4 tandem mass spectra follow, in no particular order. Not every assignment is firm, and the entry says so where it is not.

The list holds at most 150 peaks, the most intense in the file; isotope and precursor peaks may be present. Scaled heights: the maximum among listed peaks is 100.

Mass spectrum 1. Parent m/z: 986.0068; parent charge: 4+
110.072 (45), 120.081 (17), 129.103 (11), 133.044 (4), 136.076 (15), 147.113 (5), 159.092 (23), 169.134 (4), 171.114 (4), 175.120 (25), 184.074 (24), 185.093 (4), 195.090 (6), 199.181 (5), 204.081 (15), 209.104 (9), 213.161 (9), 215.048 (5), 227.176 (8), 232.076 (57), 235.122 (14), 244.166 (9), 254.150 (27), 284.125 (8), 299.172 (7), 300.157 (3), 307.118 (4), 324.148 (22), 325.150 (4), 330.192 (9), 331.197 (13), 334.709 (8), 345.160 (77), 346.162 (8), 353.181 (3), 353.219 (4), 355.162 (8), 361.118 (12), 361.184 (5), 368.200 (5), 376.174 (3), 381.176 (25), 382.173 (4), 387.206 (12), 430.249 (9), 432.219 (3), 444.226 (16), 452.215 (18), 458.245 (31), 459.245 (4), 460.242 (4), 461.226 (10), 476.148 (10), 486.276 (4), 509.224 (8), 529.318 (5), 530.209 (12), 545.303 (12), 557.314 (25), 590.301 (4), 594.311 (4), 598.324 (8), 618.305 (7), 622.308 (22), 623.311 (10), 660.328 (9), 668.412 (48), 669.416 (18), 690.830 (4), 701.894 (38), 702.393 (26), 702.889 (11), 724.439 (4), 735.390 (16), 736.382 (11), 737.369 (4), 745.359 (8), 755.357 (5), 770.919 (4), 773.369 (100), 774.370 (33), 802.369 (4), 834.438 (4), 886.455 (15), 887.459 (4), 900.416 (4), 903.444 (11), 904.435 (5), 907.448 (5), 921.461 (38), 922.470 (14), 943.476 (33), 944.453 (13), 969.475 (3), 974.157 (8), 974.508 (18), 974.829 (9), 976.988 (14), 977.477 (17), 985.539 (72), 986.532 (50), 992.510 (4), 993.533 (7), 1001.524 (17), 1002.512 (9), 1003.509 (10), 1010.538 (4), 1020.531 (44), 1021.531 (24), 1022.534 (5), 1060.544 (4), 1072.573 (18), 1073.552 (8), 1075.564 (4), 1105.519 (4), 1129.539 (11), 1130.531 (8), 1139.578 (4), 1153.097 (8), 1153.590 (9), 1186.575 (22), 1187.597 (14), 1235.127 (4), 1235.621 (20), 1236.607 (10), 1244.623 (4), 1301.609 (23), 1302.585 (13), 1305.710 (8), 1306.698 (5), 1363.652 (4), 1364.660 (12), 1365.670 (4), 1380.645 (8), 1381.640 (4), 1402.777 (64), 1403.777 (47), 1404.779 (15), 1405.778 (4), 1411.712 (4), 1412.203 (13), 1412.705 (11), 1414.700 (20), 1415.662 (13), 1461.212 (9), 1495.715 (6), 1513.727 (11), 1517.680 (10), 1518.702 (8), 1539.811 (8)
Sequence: WHGQLIADVPPGEAYWVLETHHPPTYYIPPSLVR as its M+2 isotope (confidence 90%)
Peak annotations: immonium H = 110.072, immonium Y = 136.076, immonium W = 159.092, y1 = 175.120, internal PGE = 284.125, internal GQL = 299.172, internal IAD = 300.157, b2 = 324.148, b2 13C = 325.150, y6^2+ = 334.709, internal PGEA = 355.162, b6^2+ = 368.200, internal THH = 376.174, internal PPGE = 381.176, internal PPGEA = 452.215, b8^2+ = 461.226, b4 = 509.224, y9-18^2+ = 545.303, a5 = 594.311, b5 = 622.308, b5 13C = 623.311, y6 = 668.412, y6 13C = 669.416, y12^2+ = 701.894, y12^2+ 13C = 702.393, y12^2+ 13C2 = 702.889, b6 = 735.390, b14^2+ = 736.382, b8-18 = 903.444, b8-17 = 904.435, b8 = 921.461, b8 13C = 922.470, y17-18^2+ = 1001.524, b9-18 = 1002.512, b9-17 = 1003.509, y17^2+ = 1010.538, b9 = 1020.531, b9 13C = 1021.531, b9 13C2 = 1022.534, y19^2+ = 1153.097, y19^2+ 13C = 1153.590, y11 = 1305.710, y12 = 1402.777, y12 13C = 1403.777, y12 13C2 = 1404.779, y12 13C3 = 1405.778, y24^2+ = 1411.712, y24^2+ 13C = 1412.203, y24^2+ 13C2 = 1412.705, y13 = 1539.811

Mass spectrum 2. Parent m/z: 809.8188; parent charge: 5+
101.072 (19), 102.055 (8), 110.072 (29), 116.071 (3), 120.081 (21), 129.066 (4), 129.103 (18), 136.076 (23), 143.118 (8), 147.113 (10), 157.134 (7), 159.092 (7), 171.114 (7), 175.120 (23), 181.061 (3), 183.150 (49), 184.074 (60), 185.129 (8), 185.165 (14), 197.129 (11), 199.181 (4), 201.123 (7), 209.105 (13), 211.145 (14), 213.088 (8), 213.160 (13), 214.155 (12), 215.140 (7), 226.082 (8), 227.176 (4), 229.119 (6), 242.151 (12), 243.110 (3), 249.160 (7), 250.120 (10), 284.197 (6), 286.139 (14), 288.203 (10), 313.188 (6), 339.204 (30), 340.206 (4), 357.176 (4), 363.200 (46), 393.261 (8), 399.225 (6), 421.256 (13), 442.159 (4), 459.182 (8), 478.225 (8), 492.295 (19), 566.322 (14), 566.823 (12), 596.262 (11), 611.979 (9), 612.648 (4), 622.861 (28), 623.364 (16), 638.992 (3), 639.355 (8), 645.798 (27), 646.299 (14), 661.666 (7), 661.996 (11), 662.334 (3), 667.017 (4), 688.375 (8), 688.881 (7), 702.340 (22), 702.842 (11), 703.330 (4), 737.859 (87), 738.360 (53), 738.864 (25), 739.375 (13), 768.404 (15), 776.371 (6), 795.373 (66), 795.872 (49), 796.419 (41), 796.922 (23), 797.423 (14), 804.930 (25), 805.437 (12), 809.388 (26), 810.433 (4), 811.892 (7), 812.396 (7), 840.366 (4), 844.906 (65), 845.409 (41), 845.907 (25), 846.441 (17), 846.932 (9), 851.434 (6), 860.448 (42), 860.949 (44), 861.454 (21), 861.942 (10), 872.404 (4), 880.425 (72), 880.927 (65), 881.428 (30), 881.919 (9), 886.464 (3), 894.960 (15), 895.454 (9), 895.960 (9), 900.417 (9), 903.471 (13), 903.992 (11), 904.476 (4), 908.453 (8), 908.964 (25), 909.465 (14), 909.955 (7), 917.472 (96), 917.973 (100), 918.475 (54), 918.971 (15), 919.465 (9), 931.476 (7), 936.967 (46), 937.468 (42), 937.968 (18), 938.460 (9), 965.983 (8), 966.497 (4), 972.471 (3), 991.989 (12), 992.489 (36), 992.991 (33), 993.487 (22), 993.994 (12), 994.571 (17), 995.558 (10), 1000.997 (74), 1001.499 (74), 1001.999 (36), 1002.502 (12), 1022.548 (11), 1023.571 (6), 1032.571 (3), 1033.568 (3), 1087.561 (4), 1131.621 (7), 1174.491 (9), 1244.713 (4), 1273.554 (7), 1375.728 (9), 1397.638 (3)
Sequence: IVAHAFEIIHLMTDQNPIQIAVDAIVNC(+57.02)GPREDSTR as its M+1 isotope (confidence 99%)
Peak annotations: immonium Q = 101.072, immonium E = 102.055, immonium H = 110.072, immonium F = 120.081, internal VA-28 = 143.118, internal IA-28 = 157.134, internal VA = 171.114, y1 = 175.120, internal PI-28 = 183.150, internal IA = 185.129, a2 = 185.165, internal II-28 = 199.181, internal AH = 209.105, internal PI = 211.145, b2 = 213.160, internal IQ-28 = 214.155, internal II = 227.176, internal IQ = 242.151, internal QN = 243.110, b3 = 284.197, internal AVD = 286.139, internal QIA = 313.188, internal PIQ = 339.204, internal PIQ 13C = 340.206, internal AVDA = 357.176, y3 = 363.200, a4 = 393.261, internal IAVD = 399.225, b4 = 421.256, internal TDQN = 459.182, y4 = 478.225, b5 = 492.295, b10^2+ = 566.322, b10^2+ 13C = 566.823, y10^2+ = 596.262, b16^3+ = 611.979, b11^2+ = 622.861, b11^2+ 13C = 623.364, b6 = 639.355, y11^2+ = 645.798, y11^2+ 13C = 646.299, b12^2+ = 688.375, b12^2+ 13C = 688.881, y12^2+ = 702.340, y12^2+ 13C = 702.842, y13^2+ = 737.859, y13^2+ 13C = 738.360, y13^2+ 13C2 = 738.864, b7 = 768.404, y14^2+ = 795.373, y14^2+ 13C = 795.872, b14^2+ = 796.419, b14^2+ 13C = 796.922, b14^2+ 13C2 = 797.423, y15^2+ = 844.906, y15^2+ 13C = 845.409, y15^2+ 13C2 = 845.907, b15-18^2+ = 851.434, b15^2+ = 860.448, b15^2+ 13C = 860.949, b15^2+ 13C2 = 861.454, y16^2+ = 880.425, y16^2+ 13C = 880.927, y16^2+ 13C2 = 881.428, y8-17 = 900.417, b16-18^2+ = 908.453, b16-17^2+ = 908.964, b16-17^2+ 13C = 909.465, b16^2+ = 917.472, b16^2+ 13C = 917.973, b16^2+ 13C2 = 918.475, b16^2+ 13C3 = 918.971, y17^2+ = 936.967, y17^2+ 13C = 937.468, y17^2+ 13C2 = 937.968, y18-18^2+ = 991.989, y18-17^2+ = 992.489, y18-17^2+ 13C = 992.991, y18-17^2+ 13C2 = 993.487, y18-17^2+ 13C3 = 993.994, b9 = 994.571, y18^2+ = 1000.997, y18^2+ 13C = 1001.499, y18^2+ 13C2 = 1001.999, y18^2+ 13C3 = 1002.502, b18^2+ = 1022.548, b10 = 1131.621, y10-17 = 1174.491, b11 = 1244.713, y11-17 = 1273.554

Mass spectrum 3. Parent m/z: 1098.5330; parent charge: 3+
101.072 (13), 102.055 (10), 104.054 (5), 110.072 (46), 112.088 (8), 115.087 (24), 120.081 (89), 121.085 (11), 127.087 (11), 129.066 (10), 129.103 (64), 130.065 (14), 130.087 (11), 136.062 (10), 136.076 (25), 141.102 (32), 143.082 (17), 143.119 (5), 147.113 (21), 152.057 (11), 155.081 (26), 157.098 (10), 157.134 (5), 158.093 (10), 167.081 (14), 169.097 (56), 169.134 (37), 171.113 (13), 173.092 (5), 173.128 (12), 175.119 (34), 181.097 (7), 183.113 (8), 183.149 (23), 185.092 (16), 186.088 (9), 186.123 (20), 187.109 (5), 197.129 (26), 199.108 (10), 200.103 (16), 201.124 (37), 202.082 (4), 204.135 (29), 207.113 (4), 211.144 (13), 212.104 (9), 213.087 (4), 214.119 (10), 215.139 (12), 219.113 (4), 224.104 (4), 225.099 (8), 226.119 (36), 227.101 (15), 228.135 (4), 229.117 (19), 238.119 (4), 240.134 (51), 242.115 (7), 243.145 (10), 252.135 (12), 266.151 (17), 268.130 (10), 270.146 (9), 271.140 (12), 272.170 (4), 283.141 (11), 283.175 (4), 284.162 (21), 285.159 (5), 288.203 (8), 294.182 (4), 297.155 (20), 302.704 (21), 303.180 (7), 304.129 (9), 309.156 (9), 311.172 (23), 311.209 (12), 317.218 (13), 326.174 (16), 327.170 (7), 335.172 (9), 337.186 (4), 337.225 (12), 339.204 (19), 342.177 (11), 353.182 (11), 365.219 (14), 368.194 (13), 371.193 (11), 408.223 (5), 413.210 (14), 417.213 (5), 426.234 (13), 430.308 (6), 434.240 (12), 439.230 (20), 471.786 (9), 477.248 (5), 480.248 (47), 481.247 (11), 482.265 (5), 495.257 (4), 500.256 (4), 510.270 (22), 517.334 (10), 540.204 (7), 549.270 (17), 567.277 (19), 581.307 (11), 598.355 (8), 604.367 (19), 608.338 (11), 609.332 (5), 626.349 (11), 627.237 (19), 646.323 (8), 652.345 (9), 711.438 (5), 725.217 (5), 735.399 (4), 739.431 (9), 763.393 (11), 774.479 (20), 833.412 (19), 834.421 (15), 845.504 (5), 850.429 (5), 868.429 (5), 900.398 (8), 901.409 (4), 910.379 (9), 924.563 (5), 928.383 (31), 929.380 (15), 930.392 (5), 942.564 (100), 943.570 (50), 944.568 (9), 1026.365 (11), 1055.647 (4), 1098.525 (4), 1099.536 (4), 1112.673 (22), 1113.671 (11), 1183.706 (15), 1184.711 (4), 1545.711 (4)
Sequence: AMSMHS(+79.97)PGFPGPLDSPVSSFAGLPAGLSSLLGK as its M+1 isotope (confidence 80%) or AMS(+79.97)MHSPGFPGPLDSPVSSFAGLPAGLSSLLGK as its M+1 isotope (confidence 5%)
Same sequence; the site is what is uncertain.
Peak annotations (top candidate): immonium M = 104.054, immonium H = 110.072, immonium F = 120.081, immonium F 13C = 121.085, y1-18 = 129.103, y1-17 = 130.087, y1 = 147.113, y2-18 = 186.123, y2-17 = 187.109, y2 = 204.135, internal PAG = 226.119, internal PGP = 252.135, internal SPV-18 = 266.151, internal SPV = 284.162, y3 = 317.218, internal PLD = 326.174, internal AGLP = 339.204, internal PGPL = 365.219, internal SPVS = 371.193, internal PAGLS = 426.234, y4 = 430.308, y10^2+ = 471.786, internal PGPLD = 480.248, internal PGPLD 13C = 481.247, y5 = 517.334, b5-18 = 540.204, internal PGPLDS = 567.277, y6 = 604.367, b6-98 = 627.237, b6 = 725.217, y8 = 774.479, y9 = 845.504, b9-98 = 928.383, b9-98 13C = 929.380, y10 = 942.564, y10 13C = 943.570, y10 13C2 = 944.568, b9 = 1026.365, y11 = 1055.647, y12 = 1112.673, y12 13C = 1113.671, y13 = 1183.706, y13 13C = 1184.711

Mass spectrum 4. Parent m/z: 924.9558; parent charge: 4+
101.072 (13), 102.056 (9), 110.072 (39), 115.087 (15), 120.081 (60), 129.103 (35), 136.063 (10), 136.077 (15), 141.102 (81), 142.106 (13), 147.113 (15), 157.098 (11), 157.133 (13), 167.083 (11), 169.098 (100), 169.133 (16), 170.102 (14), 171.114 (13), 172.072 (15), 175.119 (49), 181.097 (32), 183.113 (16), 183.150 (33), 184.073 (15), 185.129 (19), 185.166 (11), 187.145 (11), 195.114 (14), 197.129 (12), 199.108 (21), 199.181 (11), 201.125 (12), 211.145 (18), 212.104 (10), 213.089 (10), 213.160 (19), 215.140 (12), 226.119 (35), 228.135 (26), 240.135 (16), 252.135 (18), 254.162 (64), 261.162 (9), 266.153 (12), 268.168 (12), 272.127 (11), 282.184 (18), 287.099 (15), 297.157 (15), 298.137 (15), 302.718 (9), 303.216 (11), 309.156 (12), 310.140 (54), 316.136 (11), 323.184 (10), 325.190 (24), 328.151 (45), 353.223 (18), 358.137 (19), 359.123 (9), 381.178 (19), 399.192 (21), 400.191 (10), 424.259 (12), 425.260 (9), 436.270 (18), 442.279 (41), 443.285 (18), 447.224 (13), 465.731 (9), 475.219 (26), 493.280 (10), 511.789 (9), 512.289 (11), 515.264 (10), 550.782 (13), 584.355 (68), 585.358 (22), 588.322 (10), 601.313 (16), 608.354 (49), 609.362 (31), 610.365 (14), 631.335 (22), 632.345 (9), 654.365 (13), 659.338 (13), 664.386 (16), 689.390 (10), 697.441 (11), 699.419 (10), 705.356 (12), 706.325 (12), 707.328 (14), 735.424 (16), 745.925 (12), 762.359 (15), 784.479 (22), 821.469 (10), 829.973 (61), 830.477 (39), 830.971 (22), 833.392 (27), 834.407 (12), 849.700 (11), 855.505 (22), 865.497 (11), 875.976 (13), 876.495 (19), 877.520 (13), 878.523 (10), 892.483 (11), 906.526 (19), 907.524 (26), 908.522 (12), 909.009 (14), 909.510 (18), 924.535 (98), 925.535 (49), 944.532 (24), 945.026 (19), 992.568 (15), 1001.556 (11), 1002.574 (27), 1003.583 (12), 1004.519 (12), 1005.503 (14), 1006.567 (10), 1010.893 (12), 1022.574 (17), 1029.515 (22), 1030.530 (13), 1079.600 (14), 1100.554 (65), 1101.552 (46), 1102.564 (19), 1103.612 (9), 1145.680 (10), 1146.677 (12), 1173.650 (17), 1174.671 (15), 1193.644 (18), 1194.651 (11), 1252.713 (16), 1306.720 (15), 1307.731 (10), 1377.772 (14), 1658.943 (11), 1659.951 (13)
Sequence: INGDAPS(+79.97)RPQT(+79.97)PAETLASAPALALNSHASLPSRPK as its M+1 isotope (confidence 60%) or INGDAPSRPQT(+79.97)PAET(+79.97)LASAPALALNSHASLPSRPK as its M+1 isotope (confidence 15%) or INGDAPS(+79.97)RPQTPAET(+79.97)LASAPALALNSHASLPSRPK as its M+1 isotope (confidence 10%)
Same sequence; the site is what is uncertain.
Peak annotations (top candidate): immonium Q = 101.072, immonium E = 102.056, immonium H = 110.072, y1-18 = 129.103, y1 = 147.113, b2 = 228.135, y5 = 584.355, y5 13C = 585.358, y11-18^2+ = 588.322, y13^2+ = 689.390, y6 = 697.441, y14^2+ = 745.925, y7 = 784.479, y16-17^2+ = 821.469, y16^2+ = 829.973, y16^2+ 13C = 830.477, y8 = 855.505, y17^2+ = 865.497, y18^2+ = 909.009, y18^2+ 13C = 909.510, y19^2+ = 944.532, y19^2+ 13C = 945.026, y9 = 992.568, y10 = 1079.600, y11 = 1193.644, y11 13C = 1194.651, y12 = 1306.720, y12 13C = 1307.731, y13 = 1377.772, y16 = 1658.943, y16 13C = 1659.951

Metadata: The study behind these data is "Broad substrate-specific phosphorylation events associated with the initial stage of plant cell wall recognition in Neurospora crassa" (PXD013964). The sample under study is from Neurospora crassa. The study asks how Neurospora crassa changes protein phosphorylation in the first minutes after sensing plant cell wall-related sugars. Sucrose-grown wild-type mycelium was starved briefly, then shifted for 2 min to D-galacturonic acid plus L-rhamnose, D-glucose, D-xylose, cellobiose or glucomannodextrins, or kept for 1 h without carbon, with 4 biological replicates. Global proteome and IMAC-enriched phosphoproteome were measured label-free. Cleavage enzyme: trypsin. The data come from Q Exactive.